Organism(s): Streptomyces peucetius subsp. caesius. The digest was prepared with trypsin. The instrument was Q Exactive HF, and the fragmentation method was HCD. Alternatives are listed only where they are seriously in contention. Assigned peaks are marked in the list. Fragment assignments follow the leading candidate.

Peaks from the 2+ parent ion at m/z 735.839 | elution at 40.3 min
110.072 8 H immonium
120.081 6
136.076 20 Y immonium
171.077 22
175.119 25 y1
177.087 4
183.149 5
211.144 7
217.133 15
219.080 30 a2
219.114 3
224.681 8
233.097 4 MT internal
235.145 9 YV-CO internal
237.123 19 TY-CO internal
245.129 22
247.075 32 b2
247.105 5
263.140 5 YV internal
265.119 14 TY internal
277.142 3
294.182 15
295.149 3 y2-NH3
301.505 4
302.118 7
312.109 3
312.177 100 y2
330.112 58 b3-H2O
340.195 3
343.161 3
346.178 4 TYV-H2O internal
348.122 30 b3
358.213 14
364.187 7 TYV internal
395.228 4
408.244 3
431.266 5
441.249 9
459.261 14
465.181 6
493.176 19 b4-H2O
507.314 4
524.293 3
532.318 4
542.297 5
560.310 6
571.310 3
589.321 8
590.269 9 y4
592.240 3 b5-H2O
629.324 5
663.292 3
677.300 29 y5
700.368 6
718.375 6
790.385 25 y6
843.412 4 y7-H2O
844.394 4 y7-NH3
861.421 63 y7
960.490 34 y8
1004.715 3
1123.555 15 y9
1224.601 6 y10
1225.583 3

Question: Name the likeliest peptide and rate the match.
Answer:
  DMTYVALSYDHR, almost certain, 99%

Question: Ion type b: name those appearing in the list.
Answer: b2 and b3.